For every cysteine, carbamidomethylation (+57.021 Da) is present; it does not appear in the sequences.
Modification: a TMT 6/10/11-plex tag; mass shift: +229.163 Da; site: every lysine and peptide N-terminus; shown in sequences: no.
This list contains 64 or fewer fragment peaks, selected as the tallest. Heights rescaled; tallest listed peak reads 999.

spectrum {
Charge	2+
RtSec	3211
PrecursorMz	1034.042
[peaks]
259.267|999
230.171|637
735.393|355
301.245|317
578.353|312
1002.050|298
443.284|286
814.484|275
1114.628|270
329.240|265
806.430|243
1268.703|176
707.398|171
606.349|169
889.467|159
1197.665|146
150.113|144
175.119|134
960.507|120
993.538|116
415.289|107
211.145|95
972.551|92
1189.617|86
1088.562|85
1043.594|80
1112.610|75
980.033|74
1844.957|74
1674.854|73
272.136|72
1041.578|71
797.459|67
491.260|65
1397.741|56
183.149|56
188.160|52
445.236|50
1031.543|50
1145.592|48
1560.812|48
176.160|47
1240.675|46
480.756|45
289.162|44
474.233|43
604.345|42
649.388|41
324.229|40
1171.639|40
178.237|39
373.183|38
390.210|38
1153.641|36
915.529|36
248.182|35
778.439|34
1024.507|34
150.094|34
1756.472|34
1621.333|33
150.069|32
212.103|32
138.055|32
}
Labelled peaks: 175.119 y(1) | 289.162 y(2) | 390.210 y(3) | 491.260 y(4) | 604.345 y(5) | 814.484 y(7) | 915.529 y(8) | 972.551 y(9) | 1043.594 y(10) | 1114.628 y(11) | 329.240 b(1) | 443.284 b(2) | 606.349 b(3) | 735.393 b(4) | 806.430 b(5) | 1024.507 b(7) | 272.136 y(2)-NH3 | 373.183 y(3)-NH3 | 474.233 y(4)-NH3 | 797.459 y(7)-NH3 | 1197.665 y(12)-CH4SO | 1268.703 y(13)-CH4SO | 1397.741 y(14)-CH4SO | 1560.812 y(15)-CH4SO | 1674.854 y(16)-CH4SO | 889.467 b(6)-CH4SO | 960.507 b(7)-CH4SO | 1031.543 b(8)-CH4SO | 1088.562 b(9)-CH4SO | 1189.617 b(10)-CH4SO | 301.245 a(1) | 415.289 a(2) | 578.353 a(3) | 707.398 a(4) | 778.439 a(5) | 1002.050 parent-CH4SO++ | 183.149 PL-CO internal | 211.145 PL internal | 324.229 PLI internal | 230.171 intact tag
Peptide call: VNYEAM[+15.9949]AAGTPLITTNR
Conf.: very strong, 99%
Chemical formula: C86[13C]4H148N23[15N]O29S
Taxon: Bacillus subtilis
Neutral mass: 2066.069 Da
Residues whose order the peaks leave open: P11-L12

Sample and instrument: Origin (species): Bacillus subtilis PY79. The proteins underwent trypsin digestion. The experiment used Orbitrap Fusion as its mass spectrometer.